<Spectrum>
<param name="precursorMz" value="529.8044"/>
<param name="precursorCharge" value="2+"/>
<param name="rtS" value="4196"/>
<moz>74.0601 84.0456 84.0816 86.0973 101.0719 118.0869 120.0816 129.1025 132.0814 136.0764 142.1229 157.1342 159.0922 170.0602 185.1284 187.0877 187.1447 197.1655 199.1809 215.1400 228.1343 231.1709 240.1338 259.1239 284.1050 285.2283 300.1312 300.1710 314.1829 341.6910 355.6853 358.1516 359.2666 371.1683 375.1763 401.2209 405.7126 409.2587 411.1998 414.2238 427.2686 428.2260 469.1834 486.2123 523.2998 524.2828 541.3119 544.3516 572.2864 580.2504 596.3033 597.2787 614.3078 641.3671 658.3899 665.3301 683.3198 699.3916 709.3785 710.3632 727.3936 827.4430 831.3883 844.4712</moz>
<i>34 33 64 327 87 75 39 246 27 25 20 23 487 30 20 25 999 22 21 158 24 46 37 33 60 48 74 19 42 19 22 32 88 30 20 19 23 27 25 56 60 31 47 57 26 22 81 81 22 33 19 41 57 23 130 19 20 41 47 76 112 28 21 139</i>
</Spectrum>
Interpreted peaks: 187.1447 is a2, 159.0922 is immonium W, 86.0973 is immonium L/I, 215.1400 is b2, 844.4712 is y7, 658.3899 is y6, 359.2666 is y3, 101.0719 is immonium Q, 544.3516 is y5, 118.0869 is y1, 300.1312 is int NGQ, 84.0816 is immonium K-17, 427.2686 is int GQKL, 486.2123 is int WNGQ, 414.2238 is y7-17^2, 231.1709 is y2, 314.1829 is int GQK, 74.0601 is a1, 84.0456 is immonium Q-17, 358.1516 is int WNG, 428.2260 is int NGQK, 827.4430 is y7-17, 641.3671 is y6-17, 572.2864 is b5, 683.3198 is b6-17, 300.1710 is int LW, 401.2209 is b3
Likeliest peptide: TLWNGQKLV
Assignment confidence: near certain, 99%
Monoisotopic mass: 1057.5920 Da
Mass error: +2.1 ppm
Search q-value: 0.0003
Protein match: Adenylyl cyclase-associated protein 1 (CAP1, Q01518)
Neutral mass: 1057.594 Da
Order not shown by the fragments: T1-L2

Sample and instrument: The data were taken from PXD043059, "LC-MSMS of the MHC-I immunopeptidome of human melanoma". Source organism: Homo sapiens. Recorded for this sample: extract: MHC class I immunoprecipitated peptides. Protease: none. Run on orbitrap.